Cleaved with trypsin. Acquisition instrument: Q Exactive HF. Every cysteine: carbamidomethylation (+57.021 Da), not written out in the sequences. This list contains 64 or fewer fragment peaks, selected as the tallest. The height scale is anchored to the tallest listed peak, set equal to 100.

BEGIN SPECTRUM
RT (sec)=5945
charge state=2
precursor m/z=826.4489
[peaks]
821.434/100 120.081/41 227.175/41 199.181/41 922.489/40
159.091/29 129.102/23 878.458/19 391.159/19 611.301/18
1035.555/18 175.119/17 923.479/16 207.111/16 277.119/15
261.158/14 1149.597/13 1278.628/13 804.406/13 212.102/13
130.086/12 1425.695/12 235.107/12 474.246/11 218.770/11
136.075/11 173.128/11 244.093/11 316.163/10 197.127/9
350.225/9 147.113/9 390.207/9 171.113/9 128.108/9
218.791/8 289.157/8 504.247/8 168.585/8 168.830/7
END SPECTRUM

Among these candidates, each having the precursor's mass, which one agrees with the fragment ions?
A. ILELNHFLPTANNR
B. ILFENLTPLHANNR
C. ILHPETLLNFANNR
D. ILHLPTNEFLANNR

B, which is ILFENLTPLHANNR. Per candidate, the matched b and y ions number 5 for A, 10 for B, 5 for C and 5 for D.

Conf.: 0.99
Peak assignments: 821.434: y7, 120.081: F immonium, 227.175: b2, 199.181: a2, 922.489: y8, 391.159: int(FEN), 611.301: y5, 1035.555: y9, 175.119: y1, 277.119: int(FE), 261.158: int(LF), 1149.597: y10, 804.406: y7-NH3, 1425.695: y12, 474.246: y4, 244.093: int(EN), 289.157: y2, 504.247: int(LFEN)